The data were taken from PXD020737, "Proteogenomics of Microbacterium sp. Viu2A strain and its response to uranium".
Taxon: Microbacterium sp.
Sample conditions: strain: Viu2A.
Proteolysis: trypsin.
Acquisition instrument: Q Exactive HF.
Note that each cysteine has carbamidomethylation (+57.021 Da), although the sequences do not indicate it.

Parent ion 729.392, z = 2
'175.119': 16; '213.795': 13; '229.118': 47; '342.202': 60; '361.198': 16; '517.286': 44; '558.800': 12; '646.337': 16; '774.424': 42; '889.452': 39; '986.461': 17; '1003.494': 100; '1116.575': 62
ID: LDILNDKEGVWR
Estimated confidence: 99%
Modifications: none
Monoisotopic mass: 1456.7674 Da
Share of listed intensity explained: 91%
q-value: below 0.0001
Neutral mass: 1456.769 Da
Peak labels: y1+ = 175.12; b2+ = 229.12; b3+ = 342.20; y2+ = 361.20; y4+ = 517.29; y6+ = 774.42; y7+ = 889.45; y8-NH3+ = 986.46; y8+ = 1003.49; y9+ = 1116.58